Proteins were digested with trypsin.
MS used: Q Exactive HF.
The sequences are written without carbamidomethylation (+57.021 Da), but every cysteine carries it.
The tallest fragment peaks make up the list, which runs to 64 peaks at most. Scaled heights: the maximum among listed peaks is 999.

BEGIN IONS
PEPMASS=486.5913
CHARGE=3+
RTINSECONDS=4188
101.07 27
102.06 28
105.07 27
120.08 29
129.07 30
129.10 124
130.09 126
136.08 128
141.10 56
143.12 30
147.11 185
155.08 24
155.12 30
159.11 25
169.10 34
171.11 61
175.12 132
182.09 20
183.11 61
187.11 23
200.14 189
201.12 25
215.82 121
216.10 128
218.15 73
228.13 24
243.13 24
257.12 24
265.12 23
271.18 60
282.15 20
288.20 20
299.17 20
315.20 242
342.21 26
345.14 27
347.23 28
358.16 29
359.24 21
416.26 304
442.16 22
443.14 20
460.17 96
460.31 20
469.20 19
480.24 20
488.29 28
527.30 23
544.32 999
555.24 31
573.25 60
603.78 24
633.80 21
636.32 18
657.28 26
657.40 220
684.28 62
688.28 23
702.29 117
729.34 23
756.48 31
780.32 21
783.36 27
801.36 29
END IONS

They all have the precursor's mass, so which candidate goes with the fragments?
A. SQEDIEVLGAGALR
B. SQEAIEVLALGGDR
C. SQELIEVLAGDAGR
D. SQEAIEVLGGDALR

The answer is SQEDIEVLGAGALR, option A.

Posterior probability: 0.99
Peaks accounted for: 175.12 is y1, 288.20 is y2, 359.24 is y3, 416.26 is y4, 544.32 is y6, 657.40 is y7, 756.48 is y8, 216.10 is b2, 345.14 is b3, 460.17 is b4, 573.25 is b5, 702.29 is b6, 801.36 is b7, 271.18 is y2-NH3, 342.21 is y3-NH3, 527.30 is y6-NH3, 442.16 is b4-H2O, 443.14 is b4-NH3, 555.24 is b5-H2O, 684.28 is b6-H2O, 783.36 is b7-H2O, 129.07 is internal GA, 143.12 is internal LG-CO, 171.11 is internal LG, 243.13 is internal IE, 257.12 is internal GAGA, 358.16 is internal EDI, 101.07 is Imm-Q, 102.06 is Imm-E